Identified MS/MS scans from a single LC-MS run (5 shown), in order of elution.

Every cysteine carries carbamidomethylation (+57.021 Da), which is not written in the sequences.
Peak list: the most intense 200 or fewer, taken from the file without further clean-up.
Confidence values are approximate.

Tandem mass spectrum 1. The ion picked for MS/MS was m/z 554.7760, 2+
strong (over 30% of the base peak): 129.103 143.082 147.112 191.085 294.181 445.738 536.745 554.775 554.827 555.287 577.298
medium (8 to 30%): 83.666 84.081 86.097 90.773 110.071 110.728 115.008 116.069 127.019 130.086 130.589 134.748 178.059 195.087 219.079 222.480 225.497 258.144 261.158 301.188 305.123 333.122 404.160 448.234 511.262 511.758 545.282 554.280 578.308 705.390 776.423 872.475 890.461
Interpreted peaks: 147.11 -> y(1) +K; 294.18 -> y(2) +F; 577.30 -> y(5) +PGE; 705.39 -> y(6) +K; 776.42 -> y(7) +A; 890.46 -> y(8) +N; 445.74 -> y(8)++; 511.26 -> y(9)++ +M; 219.08 -> b(2) +SM; 333.12 -> b(3) +N; 404.16 -> b(4) +A; 129.10 -> y(1)-H2O; 130.09 -> y(1)-NH3; 191.09 -> a(2); 305.12 -> a(3); 554.78 -> prec++; 84.08 -> immonium K-NH3
Hits:
1) SMNAKPGEFK	0.99
Calculated monoisotopic mass: 1107.5383 Da
Precursor error: -0.8 ppm
Matched intensity: 56%
Bonds covered: 7 of 9
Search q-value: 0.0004
Observed mass: 1107.537 Da

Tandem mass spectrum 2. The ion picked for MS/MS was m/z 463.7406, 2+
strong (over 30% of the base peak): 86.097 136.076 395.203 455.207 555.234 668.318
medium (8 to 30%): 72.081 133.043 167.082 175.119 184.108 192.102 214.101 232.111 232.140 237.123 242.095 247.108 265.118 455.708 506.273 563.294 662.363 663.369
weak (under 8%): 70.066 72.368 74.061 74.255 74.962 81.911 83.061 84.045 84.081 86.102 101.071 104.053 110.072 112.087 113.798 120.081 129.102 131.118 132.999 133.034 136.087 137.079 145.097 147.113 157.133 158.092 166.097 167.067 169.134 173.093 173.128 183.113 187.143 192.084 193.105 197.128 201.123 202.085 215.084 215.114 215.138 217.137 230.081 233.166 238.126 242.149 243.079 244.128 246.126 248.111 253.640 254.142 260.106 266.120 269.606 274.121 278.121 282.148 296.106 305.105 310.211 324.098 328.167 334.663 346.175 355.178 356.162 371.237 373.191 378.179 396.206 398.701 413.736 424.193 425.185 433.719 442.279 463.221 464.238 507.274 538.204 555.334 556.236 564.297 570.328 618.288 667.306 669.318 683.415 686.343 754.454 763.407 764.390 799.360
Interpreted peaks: 175.12 -> y(1) +R; 506.27 -> y(4) +PAY; 253.64 -> y(4)++; 563.29 -> y(5) +G; 282.15 -> y(5)++; 662.36 -> y(6) +V; 763.41 -> y(7) +T; 265.12 -> b(2) +YT; 158.09 -> y(1)-NH3; 247.11 -> b(2)-H2O; 346.18 -> b(3)-H2O; 237.12 -> a(2); 70.07 -> immonium P; 72.08 -> immonium V; 74.06 -> immonium T; 112.09 -> immonium R-NH3; 136.08 -> immonium Y; 137.08 -> immonium Y M+1; 238.13 -> a(2) M+1; 248.11 -> b(2)-H2O M+1; 254.14 -> y(4)++ M+1; 266.12 -> b(2) M+1; 507.27 -> y(4) M+1; 564.30 -> y(5) M+1; 663.37 -> y(6) M+1
Hits:
1) YTVGPAYR	0.98
Calculated monoisotopic mass: 925.4658 Da
Precursor error: +0.9 ppm
Matched intensity: 27%
Bonds covered: 5 of 7
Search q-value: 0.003
Observed mass: 925.467 Da

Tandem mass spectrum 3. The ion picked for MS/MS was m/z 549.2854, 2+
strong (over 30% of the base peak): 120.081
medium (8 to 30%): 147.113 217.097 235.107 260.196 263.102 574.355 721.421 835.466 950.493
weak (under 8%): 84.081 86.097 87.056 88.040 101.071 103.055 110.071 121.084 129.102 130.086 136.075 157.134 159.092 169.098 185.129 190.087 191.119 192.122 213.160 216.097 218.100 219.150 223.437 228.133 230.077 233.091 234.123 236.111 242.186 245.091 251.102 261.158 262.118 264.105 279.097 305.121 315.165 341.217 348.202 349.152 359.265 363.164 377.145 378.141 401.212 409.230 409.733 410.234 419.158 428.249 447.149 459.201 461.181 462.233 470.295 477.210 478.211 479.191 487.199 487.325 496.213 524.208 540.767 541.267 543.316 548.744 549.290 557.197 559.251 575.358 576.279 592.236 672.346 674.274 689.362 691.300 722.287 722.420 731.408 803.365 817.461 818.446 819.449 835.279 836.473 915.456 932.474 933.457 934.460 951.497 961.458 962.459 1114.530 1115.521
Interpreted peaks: 147.11 -> y(1) +K; 260.20 -> y(2) +L; 359.27 -> y(3) +V; 487.33 -> y(4) +Q; 574.36 -> y(5) +S; 721.42 -> y(6) +F; 835.47 -> y(7) +N; 950.49 -> y(8) +D; 263.10 -> b(2) +FD; 377.15 -> b(3) +N; 524.21 -> b(4) +F; 129.10 -> y(1)-H2O; 130.09 -> y(1)-NH3; 242.19 -> y(2)-H2O; 470.30 -> y(4)-NH3; 817.46 -> y(7)-H2O; 818.45 -> y(7)-NH3; 409.23 -> y(7)-H2O++; 932.47 -> y(8)-H2O; 245.09 -> b(2)-H2O; 235.11 -> a(2); 349.15 -> a(3); 540.77 -> prec-NH3++; 213.16 -> internal VL; 216.10 -> internal SQ; 228.13 -> internal QV; 230.08 -> internal DN; 234.12 -> internal NF-CO; 262.12 -> internal NF; 315.17 -> internal SQV; 341.22 -> internal QVL; 363.16 -> internal FSQ; 428.25 -> internal SQVL; 462.23 -> internal FSQV; 477.21 -> internal NFSQ; 84.08 -> immonium K-NH3; 86.10 -> immonium L/I; 87.06 -> immonium N; 88.04 -> immonium D; 101.07 -> immonium Q; 120.08 -> immonium F; 121.08 -> immonium F M+1; 236.11 -> a(2) M+1; 264.11 -> b(2) M+1; 478.21 -> internal NFSQ M+1; 541.27 -> prec-NH3++ M+1; 575.36 -> y(5) M+1; 722.42 -> y(6) M+1; 819.45 -> y(7)-NH3 M+1; 836.47 -> y(7) M+1; 951.50 -> y(8) M+1
Hits:
1) FDNFSQVLK	0.99
Calculated monoisotopic mass: 1096.5553 Da
Precursor error: +0.9 ppm
Matched intensity: 81%
Bonds covered: 8 of 8
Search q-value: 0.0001
Observed mass: 1096.556 Da

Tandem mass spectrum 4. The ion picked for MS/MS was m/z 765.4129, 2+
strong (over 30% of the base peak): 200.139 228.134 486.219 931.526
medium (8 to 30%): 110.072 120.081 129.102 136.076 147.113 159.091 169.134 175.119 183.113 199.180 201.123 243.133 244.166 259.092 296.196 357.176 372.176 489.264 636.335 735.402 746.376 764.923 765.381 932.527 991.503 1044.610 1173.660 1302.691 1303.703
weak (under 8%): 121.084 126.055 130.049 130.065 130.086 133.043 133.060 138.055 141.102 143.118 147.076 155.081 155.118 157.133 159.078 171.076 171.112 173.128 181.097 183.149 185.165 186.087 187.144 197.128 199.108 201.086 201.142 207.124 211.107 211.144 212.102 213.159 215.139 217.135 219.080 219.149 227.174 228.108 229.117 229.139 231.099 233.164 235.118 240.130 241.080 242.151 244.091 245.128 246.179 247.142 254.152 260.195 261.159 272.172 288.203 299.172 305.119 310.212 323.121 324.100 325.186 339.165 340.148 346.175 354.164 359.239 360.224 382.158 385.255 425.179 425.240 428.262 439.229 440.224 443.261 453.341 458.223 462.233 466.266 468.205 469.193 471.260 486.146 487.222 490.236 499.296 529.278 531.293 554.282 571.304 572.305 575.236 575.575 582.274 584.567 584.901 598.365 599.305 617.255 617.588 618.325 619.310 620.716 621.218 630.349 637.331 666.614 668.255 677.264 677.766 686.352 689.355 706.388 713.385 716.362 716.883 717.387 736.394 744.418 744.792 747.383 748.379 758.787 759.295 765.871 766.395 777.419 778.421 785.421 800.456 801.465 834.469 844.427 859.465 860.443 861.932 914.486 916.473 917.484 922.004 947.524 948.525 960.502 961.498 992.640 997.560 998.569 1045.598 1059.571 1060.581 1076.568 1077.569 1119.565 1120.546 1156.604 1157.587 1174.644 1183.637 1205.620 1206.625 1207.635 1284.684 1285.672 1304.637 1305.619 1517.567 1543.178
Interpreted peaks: 147.11 -> y(1) +K; 246.18 -> y(2) +V; 360.22 -> y(3) +N; 489.26 -> y(4) +E; 636.34 -> y(5) +F; 735.40 -> y(6) +V; 834.47 -> y(7) +V; 931.53 -> y(8) +P; 466.27 -> y(8)++; 1044.61 -> y(9) +L; 1173.66 -> y(10) +E; 1302.69 -> y(11) +E; 228.13 -> b(2) +NI; 357.18 -> b(3) +E; 486.22 -> b(4) +E; 599.31 -> b(5) +L; 129.10 -> y(1)-H2O; 130.09 -> y(1)-NH3; 471.26 -> y(4)-H2O; 618.33 -> y(5)-H2O; 619.31 -> y(5)-NH3; 1284.68 -> y(11)-H2O; 1285.67 -> y(11)-NH3; 211.11 -> b(2)-NH3; 339.17 -> b(3)-H2O; 340.15 -> b(3)-NH3; 468.21 -> b(4)-H2O; 469.19 -> b(4)-NH3; 582.27 -> b(5)-NH3; 777.42 -> b(7)-H2O; 200.14 -> a(2); 458.22 -> a(4); 571.30 -> a(5); 169.13 -> internal PV-CO; 183.15 -> internal LP-CO; 197.13 -> internal PV; 211.14 -> internal LP; 215.14 -> internal IE-CO; 219.15 -> internal VF-CO; 231.10 -> internal EE-CO; 241.08 -> internal EE-H2O; 243.13 -> internal IE; 244.09 -> internal EN; 247.14 -> internal VF; 259.09 -> internal EE; 296.20 -> internal PVV; 310.21 -> internal LPV; 354.16 -> internal IEE-H2O; 372.18 -> internal IEE; 572.31 -> internal PVVFE; 686.35 -> internal PVVFEN; 120.08 -> immonium F; 121.08 -> immonium F M+1; 201.14 -> a(2) M+1; 229.14 -> b(2) M+1; 487.22 -> b(4) M+1; 778.42 -> b(7)-H2O M+1; 932.53 -> y(8) M+1; 1303.70 -> y(11) M+1
Hits:
1) NIEELPVVFENVK	0.99
Calculated monoisotopic mass: 1528.8137 Da
Precursor error: -1.6 ppm
Matched intensity: 56%
Bonds covered: 11 of 12
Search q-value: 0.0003
Observed mass: 1528.811 Da

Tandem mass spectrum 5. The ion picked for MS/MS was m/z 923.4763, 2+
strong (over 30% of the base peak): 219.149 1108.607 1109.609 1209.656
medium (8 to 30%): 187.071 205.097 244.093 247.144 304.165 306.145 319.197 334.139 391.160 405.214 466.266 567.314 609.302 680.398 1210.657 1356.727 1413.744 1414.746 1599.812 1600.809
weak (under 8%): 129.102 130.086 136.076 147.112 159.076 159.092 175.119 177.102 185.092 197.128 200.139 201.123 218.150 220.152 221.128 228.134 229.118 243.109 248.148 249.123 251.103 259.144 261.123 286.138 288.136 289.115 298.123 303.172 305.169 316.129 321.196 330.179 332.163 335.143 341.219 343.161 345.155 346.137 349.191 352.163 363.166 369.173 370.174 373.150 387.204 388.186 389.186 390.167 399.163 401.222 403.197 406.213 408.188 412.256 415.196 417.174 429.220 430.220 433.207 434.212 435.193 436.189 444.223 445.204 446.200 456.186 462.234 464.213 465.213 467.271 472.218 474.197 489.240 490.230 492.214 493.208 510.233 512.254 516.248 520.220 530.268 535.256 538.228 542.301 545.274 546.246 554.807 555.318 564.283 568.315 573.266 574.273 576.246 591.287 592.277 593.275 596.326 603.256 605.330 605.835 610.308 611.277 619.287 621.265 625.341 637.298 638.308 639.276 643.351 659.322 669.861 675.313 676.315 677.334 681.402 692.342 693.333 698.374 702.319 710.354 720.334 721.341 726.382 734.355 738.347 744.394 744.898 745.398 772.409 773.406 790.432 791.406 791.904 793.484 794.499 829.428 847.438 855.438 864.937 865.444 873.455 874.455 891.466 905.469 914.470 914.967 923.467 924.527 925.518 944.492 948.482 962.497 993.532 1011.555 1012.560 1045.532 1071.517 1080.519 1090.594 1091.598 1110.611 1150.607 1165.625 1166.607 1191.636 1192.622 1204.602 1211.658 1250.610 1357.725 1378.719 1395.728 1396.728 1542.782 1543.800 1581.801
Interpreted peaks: 147.11 -> y(1) +K; 218.15 -> y(2) +A; 319.20 -> y(3) +T; 466.27 -> y(4) +F; 567.31 -> y(5) +T; 680.40 -> y(6) +I; 793.48 -> y(7) +L; 1011.56 -> y(9) +SM; 1108.61 -> y(10) +P; 554.81 -> y(10)++; 1209.66 -> y(11) +T; 605.33 -> y(11)++; 1356.73 -> y(12) +F; 1413.74 -> y(13) +G; 1542.78 -> y(14) +E; 1599.81 -> y(15) +G; 247.14 -> b(2) +VF; 304.17 -> b(3) +G; 433.21 -> b(4) +E; 490.23 -> b(5) +G; 637.30 -> b(6) +F; 738.35 -> b(7) +T; 129.10 -> y(1)-H2O; 130.09 -> y(1)-NH3; 200.14 -> y(2)-H2O; 201.12 -> y(2)-NH3; 1090.59 -> y(10)-H2O; 1191.64 -> y(11)-H2O; 1192.62 -> y(11)-NH3; 596.33 -> y(11)-H2O++; 669.86 -> y(12)-H2O++; 1395.73 -> y(13)-H2O; 698.37 -> y(13)-H2O++; 1581.80 -> y(15)-H2O; 791.41 -> y(15)-H2O++; 864.94 -> y(16)-H2O++; 415.20 -> b(4)-H2O; 472.22 -> b(5)-H2O; 619.29 -> b(6)-H2O; 720.33 -> b(7)-H2O; 219.15 -> a(2); 405.21 -> a(4); 462.23 -> a(5); 609.30 -> a(6); 710.35 -> a(7); 914.47 -> prec-H2O++; 159.08 -> internal GE-CO; 177.10 -> internal FG-CO; 185.09 -> internal PS; 187.07 -> internal GE; 205.10 -> internal FG; 221.13 -> internal FT-CO; 244.09 -> internal GEG; 249.12 -> internal FT; 286.14 -> internal TPS; 288.14 -> internal GFT-H2O; 306.15 -> internal GFT; 316.13 -> internal FGE-H2O; 332.16 -> internal SML; 334.14 -> internal FGE; 391.16 -> internal FGEG; 403.20 -> internal GFTP; 429.22 -> internal PSML; 542.30 -> internal PSMLI; 643.35 -> internal PSMLIT; 220.15 -> a(2) M+1; 248.15 -> b(2) M+1; 305.17 -> b(3) M+1; 335.14 -> internal FGE M+1; 430.22 -> internal PSML M+1; 434.21 -> b(4) M+1; 467.27 -> y(4) M+1; 568.32 -> y(5) M+1; 605.84 -> y(11)++ M+1; 610.31 -> a(6) M+1; 681.40 -> y(6) M+1; 721.34 -> b(7)-H2O M+1; 791.90 -> y(15)-H2O++ M+1; 865.44 -> y(16)-H2O++ M+1; 914.97 -> prec-H2O++ M+1; 1012.56 -> y(9) M+1; 1091.60 -> y(10)-H2O M+1; 1109.61 -> y(10) M+1; 1110.61 -> y(10) M+2; 1210.66 -> y(11) M+1; 1211.66 -> y(11) M+2; 1357.73 -> y(12) M+1; 1396.73 -> y(13)-H2O M+1; 1414.75 -> y(13) M+1; 1600.81 -> y(15) M+1
Hits:
1) VFGEGFTPSMLITFTAK	0.99
Calculated monoisotopic mass: 1844.9383 Da
Precursor error: -0.1 ppm
Matched intensity: 72%
Bonds covered: 14 of 16
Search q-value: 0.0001
Observed mass: 1844.938 Da

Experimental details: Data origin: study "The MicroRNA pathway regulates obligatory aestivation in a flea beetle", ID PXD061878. The sample was obtained from Psylliodes chrysocephalus. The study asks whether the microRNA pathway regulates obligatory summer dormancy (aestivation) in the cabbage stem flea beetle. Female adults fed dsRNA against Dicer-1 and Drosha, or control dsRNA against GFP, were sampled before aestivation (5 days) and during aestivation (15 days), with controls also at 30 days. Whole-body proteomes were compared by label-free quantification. Recorded for this sample: material: whole body, adult females (pool of 4). Digestion protease: trypsin. The peptide ions were fragmented by HCD; the mass spectrometer was Q Exactive.